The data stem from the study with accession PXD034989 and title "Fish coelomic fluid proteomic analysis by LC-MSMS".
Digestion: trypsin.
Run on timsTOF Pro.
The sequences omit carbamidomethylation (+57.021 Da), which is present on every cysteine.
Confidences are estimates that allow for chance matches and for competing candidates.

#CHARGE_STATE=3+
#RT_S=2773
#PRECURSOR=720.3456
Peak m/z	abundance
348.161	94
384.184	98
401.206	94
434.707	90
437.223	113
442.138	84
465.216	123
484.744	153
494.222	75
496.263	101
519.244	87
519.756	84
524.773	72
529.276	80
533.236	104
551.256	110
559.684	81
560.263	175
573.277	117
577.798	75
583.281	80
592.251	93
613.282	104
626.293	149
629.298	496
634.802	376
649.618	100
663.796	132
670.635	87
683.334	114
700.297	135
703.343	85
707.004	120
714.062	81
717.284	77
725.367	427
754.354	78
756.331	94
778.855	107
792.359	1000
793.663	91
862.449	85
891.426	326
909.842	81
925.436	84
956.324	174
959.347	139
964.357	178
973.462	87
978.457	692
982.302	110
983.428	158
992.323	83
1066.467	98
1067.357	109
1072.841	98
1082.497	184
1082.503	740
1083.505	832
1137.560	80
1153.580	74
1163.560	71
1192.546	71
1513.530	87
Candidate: VNNHLFNQDVSVYNNPER 99%
PTMs: none; Elemental formula: C93H139N29O31; Calculated mass: 2158.0192 Da; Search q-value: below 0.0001; Residues the ladder does not order: V1-N2, N3-H4, L5-F6, N7-Q8, P16-R18
Peak annotations:
384.184	y3-NH3
401.206	y3
437.223	a4
465.216	b4
533.236	b9-NH3++
626.293	b11-NH3++
629.298	y5
634.802	b11++
725.367	b6
792.359	y6
891.426	y7
973.462	y16++
978.457	y8
1082.503	b9
1083.505	b9 M+1
1163.560	b10-H2O
1192.546	y10